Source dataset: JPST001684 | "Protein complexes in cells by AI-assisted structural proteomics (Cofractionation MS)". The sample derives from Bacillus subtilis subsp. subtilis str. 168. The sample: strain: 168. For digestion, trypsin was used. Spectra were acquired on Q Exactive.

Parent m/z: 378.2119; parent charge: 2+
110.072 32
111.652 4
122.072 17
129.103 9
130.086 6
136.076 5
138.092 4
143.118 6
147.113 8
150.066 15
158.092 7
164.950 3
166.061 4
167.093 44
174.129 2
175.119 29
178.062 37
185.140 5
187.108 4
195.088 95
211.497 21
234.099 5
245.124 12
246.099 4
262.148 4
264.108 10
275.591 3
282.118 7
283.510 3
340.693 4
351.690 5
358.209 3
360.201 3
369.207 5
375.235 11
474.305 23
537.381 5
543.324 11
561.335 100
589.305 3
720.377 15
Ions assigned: 175.119: y1 | 262.148: y2 | 375.235: y3 | 474.305: y4 | 561.335: y5 | 195.088: b2 | 282.118: b3 | 158.092: y1-NH3 | 245.124: y2-NH3 | 358.209: y3-NH3 | 543.324: y5-H2O | 340.693: y6-H2O++ | 264.108: b3-H2O | 167.093: a2 | 369.207: precursor-H2O++ | 187.108: int SV | 110.072: Imm-H
Suggested sequence: GHSVLSR
Confidence in the match: very strong, 99%
Also possible: none close
Modifications: none | Molecular formula: C31H54N12O10 | Explained intensity: 68% | Backbone bonds with an ion: 5 of 6 | Protein: Leucine dehydrogenase (yqiT, P54531) | Position in protein: 357-363 | Order taken from the database: G1-H2